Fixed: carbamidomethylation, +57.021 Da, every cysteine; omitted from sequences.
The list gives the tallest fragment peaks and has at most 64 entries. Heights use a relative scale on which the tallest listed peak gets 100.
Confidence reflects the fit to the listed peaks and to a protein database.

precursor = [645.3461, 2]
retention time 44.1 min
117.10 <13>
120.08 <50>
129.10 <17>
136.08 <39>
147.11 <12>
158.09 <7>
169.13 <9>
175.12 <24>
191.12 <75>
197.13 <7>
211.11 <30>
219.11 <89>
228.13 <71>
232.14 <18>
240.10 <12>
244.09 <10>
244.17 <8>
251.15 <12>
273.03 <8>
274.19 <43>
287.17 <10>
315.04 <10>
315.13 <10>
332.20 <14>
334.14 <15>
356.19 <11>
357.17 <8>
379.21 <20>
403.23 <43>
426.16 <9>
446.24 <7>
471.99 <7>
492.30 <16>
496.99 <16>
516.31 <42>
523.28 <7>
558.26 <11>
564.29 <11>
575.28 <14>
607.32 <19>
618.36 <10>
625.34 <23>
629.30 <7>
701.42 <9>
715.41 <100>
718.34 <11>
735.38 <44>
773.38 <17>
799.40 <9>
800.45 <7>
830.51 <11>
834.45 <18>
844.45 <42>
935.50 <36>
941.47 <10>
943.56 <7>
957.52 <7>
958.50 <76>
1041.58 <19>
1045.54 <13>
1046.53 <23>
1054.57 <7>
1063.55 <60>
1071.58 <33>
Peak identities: y(1)+ +R = 175.12, y(2)+ +V = 274.19, y(3)+ +E = 403.23, y(4)+ +I = 516.31, y(6)+ +AQ = 715.41, y(7)+ +Q[+0.9840] = 844.45, y(8)+ +N = 958.50, y(9)+ +L = 1071.58, b(2)+ +AF = 219.11, b(3)+ +L = 332.20, b(4)+ +N = 446.24, b(5)+ +Q[+0.9840] = 575.28, y(1)-NH3+ = 158.09, y(8)-NH3+ = 941.47, b(5)-NH3+ = 558.26, b(6)-NH3+ = 629.30, a(2)+ = 191.12, internal-LN = 228.13, internal-NQ[+0.9840] = 244.09, internal-NQ[+0.9840]A = 315.13, internal-LNQ[+0.9840] = 357.17, F immonium = 120.08
Likeliest peptide: AFLNQ[+0.9840]AQIEVR
Probability: 0.99
Bond coverage: 8 of 10
Source protein: Dual specificity tyrosine-phosphorylation-regulated kinase 1A (DYRK1A, Q13627)
Taxon: Homo sapiens
Order not shown by the fragments: A1-F2, A6-Q7

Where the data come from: This sample is of Homo sapiens origin. The digestion used trypsin. Fragmentation type: HCD.